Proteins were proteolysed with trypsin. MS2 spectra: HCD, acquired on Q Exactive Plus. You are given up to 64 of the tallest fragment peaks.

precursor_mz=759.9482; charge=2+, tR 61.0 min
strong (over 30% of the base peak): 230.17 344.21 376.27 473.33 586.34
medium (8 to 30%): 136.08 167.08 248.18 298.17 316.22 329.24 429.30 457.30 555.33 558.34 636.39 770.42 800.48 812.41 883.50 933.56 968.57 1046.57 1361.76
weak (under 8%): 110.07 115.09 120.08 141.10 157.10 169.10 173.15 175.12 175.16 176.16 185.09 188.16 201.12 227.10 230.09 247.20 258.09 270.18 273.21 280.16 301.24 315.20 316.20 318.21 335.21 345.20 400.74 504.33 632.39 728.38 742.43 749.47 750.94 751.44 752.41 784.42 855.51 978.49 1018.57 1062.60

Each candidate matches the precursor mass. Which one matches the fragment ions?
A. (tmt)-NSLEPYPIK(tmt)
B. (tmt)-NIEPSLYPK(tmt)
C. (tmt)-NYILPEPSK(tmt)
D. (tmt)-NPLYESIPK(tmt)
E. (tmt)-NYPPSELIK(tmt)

B
The matched b and y ions number 4 for A, 12 for B, 2 for C, 4 for D and 2 for E.

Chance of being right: 99%
Matched peaks:
| m/z | ion |
|---|---|
| 136.08 | imm(Y) |
| 157.10 | int. PS-CO |
| 167.08 | int. PS-H2O |
| 185.09 | int. PS |
| 201.12 | int. SL |
| 227.10 | int. EP |
| 230.17 | tag ion |
| 280.16 | int. PSL-H2O |
| 298.17 | int. PSL |
| 316.22 | a1 |
| 344.21 | b1 |
| 376.27 | y1 |
| 429.30 | a2 |
| 457.30 | b2 |
| 473.33 | y2 |
| 558.34 | a3 |
| 586.34 | b3 |
| 636.39 | y3 |
| 742.43 | a5 |
| 749.47 | y4 |
| 750.94 | p-H2O++ |
| 751.44 | p-NH3++ |
| 752.41 | b5-H2O |
| 770.42 | b5 |
| 855.51 | a6 |
| 883.50 | b6 |
| 933.56 | y6 |
| 1018.57 | a7 |
| 1046.57 | b7 |
| 1062.60 | y7 |